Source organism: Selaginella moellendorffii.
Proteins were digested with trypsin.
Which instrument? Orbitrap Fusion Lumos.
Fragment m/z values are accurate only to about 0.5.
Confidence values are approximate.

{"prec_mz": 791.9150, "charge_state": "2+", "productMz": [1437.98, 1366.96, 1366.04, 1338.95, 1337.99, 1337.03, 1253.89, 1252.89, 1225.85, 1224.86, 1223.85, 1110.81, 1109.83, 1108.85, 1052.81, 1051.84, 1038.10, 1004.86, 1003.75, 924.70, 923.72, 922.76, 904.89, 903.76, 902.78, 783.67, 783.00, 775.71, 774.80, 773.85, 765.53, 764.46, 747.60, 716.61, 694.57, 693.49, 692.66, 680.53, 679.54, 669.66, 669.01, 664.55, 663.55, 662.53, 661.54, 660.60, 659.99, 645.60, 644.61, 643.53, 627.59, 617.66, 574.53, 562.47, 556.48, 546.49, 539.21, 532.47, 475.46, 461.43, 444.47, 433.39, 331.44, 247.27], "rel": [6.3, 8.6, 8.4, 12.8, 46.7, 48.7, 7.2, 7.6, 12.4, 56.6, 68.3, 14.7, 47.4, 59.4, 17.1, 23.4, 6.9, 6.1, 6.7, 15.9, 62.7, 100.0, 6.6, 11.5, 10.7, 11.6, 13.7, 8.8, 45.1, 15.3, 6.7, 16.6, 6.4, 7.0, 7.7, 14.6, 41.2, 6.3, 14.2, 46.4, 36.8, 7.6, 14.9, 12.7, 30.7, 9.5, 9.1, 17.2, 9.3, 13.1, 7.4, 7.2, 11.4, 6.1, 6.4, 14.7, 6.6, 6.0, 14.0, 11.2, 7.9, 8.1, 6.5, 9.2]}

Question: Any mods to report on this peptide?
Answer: No modification to report.

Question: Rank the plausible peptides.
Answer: FVLDGEMPSYLLAK - 99%

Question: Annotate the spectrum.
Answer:
- 331.44: y3
- 444.47: y4
- 922.76: y8
- 1051.84: y9
- 1108.85: y10
- 1223.85: y11
- 1337.03: y12
- 669.01: y12^2
- 247.27: b2
- 475.46: b4
- 532.47: b5
- 661.54: b6
- 1252.89: b11
- 1366.04: b12
- 643.53: b6-18
- 783.00: precursor-18^2
- 662.53: b6 iso1
- 923.72: y8 iso1
- 1052.81: y9 iso1
- 1109.83: y10 iso1
- 1224.86: y11 iso1
- 1253.89: b11 iso1
- 1337.99: y12 iso1
- 1366.96: b12 iso1

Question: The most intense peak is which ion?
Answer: Ion: y8. m/z: 922.76. Corresponds to the last 8 residues (MPSYLLAK), charge 1+.